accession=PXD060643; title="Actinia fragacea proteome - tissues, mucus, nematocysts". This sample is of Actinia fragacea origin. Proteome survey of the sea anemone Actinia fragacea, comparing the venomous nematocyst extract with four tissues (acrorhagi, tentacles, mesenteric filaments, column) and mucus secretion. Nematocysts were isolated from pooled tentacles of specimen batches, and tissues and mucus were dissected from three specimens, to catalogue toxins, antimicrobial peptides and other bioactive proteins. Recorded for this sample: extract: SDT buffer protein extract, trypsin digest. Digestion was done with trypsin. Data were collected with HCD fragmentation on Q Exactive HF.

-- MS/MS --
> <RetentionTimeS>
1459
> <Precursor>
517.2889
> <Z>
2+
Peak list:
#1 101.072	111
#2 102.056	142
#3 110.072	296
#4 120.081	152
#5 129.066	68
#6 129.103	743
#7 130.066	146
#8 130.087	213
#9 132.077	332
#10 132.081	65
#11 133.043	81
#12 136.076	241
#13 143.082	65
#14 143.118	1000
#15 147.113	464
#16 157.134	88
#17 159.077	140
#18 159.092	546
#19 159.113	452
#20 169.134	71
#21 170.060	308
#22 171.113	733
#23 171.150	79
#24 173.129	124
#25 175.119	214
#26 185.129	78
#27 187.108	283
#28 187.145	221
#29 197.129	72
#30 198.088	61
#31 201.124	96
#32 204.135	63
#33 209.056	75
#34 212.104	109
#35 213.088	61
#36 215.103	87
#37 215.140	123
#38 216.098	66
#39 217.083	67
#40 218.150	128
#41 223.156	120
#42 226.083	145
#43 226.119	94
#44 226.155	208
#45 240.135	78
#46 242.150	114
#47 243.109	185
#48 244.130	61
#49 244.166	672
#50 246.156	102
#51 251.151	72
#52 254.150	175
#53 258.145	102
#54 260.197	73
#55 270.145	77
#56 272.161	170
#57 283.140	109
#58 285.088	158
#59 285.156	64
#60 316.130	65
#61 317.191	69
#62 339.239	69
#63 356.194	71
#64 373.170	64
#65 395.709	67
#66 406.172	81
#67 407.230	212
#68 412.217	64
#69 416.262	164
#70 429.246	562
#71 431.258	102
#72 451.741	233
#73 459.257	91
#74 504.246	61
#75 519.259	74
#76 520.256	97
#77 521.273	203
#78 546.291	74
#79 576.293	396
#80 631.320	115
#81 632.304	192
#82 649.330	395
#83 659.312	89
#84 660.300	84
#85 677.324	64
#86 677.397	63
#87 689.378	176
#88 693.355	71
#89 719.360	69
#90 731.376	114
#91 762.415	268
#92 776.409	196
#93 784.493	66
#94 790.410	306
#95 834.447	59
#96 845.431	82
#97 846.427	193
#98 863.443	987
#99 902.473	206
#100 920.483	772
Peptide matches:
1. IGTLQNYPK, high, 99%
Mods: none; Formula: C47H76N12O14; Calculated monoisotopic mass: 1032.5604 Da; Explained intensity: 42%; Backbone bonds with an ion: 8 of 8; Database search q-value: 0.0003; From protein: Neprilysin-like (LOC116290885, A0A6P8HBR9); Position in protein: 733-741; Precursor neutral mass: 1032.563 Da; Termini: one end was not made by the enzyme
Identified fragments:
147.113	y1
244.166	y2
407.230	y3
521.273	y4
649.330	y5
762.415	y6
920.483	y8
171.113	b2
272.161	b3
790.410	b7
129.103	y1-H2O
130.087	y1-NH3
226.155	y2-H2O
504.246	y4-NH3
632.304	y5-NH3
902.473	y8-H2O
451.741	y8-H2O++
254.150	b3-H2O
143.118	a2
356.194	internal-LQN
406.172	internal-QNY
519.259	internal-LQNY
101.072	imm Q
136.076	imm Y